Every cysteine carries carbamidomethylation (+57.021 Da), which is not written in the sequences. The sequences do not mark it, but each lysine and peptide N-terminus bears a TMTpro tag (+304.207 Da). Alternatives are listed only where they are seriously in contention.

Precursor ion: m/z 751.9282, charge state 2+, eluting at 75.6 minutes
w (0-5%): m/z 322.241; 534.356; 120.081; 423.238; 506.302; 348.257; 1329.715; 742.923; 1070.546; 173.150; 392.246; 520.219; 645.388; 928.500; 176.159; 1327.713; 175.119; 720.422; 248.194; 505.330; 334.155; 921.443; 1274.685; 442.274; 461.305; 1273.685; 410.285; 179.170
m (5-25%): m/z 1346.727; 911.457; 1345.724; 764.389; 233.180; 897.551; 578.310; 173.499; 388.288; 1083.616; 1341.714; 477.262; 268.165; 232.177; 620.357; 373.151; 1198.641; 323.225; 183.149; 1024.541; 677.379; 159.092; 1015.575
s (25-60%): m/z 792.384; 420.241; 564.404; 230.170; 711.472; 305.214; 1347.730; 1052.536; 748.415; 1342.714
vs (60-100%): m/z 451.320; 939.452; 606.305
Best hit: DGEWFIK - very strong, 99%
Modifications: only the fixed ones | Formula: C59[13C]14H109N11[15N]4O18 | Calculated monoisotopic mass: 1501.8426 Da | Mass error: -0.5 ppm | Cleavages seen: 6 of 6 | Source protein: Disks large-associated protein 3 (Dlgap3, P97838) | Taxon: Rattus norvegicus
Fragment ions:
ion	m/z
immonium F	120.081
immonium W	159.092
intact tag	305.214
int(WF)	334.155
int(GEW)	373.151
a1	392.246
b1	420.241
y1	451.320
b2	477.262
int(GEWF)	520.219
y2	564.404
a3	578.310
b3	606.305
y3	711.472
parent-H2O(2+)	742.923
a4	764.389
b4	792.384
y4	897.551
a5	911.457
b5-H2O	921.443
b5	939.452
a6	1024.541
b6	1052.536
y6	1083.616

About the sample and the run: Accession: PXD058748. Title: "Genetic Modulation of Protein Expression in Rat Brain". Species of origin: Rattus norvegicus. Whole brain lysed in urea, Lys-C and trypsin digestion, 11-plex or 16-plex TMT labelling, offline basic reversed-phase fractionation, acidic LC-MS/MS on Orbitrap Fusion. Sample details: material: whole brain. The digestion used trypsin. Spectra were acquired by HCD fragmentation; the instrument was Orbitrap Fusion.